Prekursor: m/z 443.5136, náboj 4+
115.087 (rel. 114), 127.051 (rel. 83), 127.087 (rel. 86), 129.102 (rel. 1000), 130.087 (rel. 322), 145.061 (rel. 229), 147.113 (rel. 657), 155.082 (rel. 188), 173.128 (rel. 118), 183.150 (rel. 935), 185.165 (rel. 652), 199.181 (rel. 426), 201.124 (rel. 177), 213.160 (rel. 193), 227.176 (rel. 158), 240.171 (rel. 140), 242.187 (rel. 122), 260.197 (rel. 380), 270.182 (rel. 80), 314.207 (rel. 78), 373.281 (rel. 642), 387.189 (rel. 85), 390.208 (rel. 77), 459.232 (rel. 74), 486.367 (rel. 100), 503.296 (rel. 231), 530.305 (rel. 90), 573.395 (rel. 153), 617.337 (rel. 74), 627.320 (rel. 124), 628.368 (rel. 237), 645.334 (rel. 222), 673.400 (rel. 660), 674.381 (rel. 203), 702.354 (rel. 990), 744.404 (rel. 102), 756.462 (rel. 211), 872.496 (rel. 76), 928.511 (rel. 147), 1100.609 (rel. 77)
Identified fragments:
- y1-H2O, 129.102
- y1-NH3, 130.087
- y1, 147.113
- b2, 242.187
- y2, 260.197
- int. SIL, 314.207
- y3, 373.281
- int. LSEG, 387.189
- y4, 486.367
- y5, 573.395
- b6, 628.368
- b7, 756.462
- b9, 928.511
Match: KLSEGIKN[Deamidated]GVGNSILIK, probability 0.90
Formula: C78H139N21O25
Calculated mass: 1770.0251 Da
Precursor mass error: +0.1 ppm
Bond coverage: 9 of 16
Species: Bacillus subtilis
Order not fixed by the main ion series: K1-L2, S3-I6, N8-G9, V10-N12

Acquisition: Origin (species): Bacillus subtilis subsp. subtilis str. 168. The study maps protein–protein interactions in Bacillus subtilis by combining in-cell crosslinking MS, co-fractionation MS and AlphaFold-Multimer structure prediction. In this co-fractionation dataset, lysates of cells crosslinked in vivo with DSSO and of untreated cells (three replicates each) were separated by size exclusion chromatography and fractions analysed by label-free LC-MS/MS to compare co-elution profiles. Sample details: strain: 168. Digestion protease: trypsin. Instrument for these spectra: Q Exactive.